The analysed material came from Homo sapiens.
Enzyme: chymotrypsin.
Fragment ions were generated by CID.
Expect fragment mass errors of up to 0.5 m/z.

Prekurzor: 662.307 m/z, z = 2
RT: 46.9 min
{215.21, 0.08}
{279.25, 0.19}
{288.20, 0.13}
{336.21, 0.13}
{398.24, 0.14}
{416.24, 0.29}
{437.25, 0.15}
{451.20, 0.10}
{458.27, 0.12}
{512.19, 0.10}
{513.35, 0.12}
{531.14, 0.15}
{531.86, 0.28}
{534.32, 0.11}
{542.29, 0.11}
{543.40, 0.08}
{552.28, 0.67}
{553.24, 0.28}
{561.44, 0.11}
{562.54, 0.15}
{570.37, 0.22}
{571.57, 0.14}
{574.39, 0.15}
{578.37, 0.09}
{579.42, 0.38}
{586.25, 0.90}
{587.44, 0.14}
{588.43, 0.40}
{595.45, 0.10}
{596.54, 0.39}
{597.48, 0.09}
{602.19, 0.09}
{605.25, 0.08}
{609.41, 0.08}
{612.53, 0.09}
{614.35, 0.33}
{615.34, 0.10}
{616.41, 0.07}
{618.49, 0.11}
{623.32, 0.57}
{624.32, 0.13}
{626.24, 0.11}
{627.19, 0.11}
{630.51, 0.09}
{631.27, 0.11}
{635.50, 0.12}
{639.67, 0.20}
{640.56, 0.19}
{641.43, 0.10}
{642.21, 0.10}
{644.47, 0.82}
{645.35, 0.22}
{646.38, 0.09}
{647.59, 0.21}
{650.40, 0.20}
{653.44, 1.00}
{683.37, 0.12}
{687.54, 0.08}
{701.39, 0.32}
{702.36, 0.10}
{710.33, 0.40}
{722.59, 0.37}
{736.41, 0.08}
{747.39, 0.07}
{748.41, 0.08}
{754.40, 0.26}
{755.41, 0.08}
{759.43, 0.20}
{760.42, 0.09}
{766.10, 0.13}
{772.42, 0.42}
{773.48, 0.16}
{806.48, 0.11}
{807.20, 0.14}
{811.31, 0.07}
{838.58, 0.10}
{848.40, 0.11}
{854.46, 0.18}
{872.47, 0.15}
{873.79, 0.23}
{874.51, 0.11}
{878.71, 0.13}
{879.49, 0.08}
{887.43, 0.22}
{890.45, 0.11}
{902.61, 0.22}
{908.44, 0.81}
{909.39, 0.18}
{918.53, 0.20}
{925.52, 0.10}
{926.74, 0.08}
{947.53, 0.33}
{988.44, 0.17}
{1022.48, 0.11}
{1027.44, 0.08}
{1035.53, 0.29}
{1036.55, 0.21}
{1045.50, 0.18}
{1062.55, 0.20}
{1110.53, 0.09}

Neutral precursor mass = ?
1322.599 Da; that is (m/z − 1.00728) times 2.

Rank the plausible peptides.
TISNPTSADTGPY
Chance of being right: 99%
Other possibilities: -

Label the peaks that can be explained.
215.21: b2+
279.25: y2+
336.21: y3+
398.24: b4-H2O+
416.24: b4+
437.25: y4+
513.35: b5+
552.28: y5+
553.24: y5+ isotope
605.25: y6-H2O+
614.35: b6+
615.34: b6+ isotope
623.32: y6+
624.32: y6+ isotope
653.44: prec-H2O++
683.37: b7-H2O+
701.39: b7+
702.36: b7+ isotope
710.33: y7+
754.40: b8-H2O+
772.42: b8+
773.48: b8+ isotope
811.31: y8+
887.43: b9+
890.45: y9-H2O+
908.44: y9+
909.39: y9+ isotope
988.44: b10+
1022.48: y10+
1045.50: b11+

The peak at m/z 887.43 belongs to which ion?
What appears at m/z 887.43 is b9+, namely the first 9 residues (TISNPTSAD), charge 1+.

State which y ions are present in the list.
y2, y3, y4, y5, y6, y7, y8, y9 and y10.

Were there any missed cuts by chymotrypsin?
Count: 0.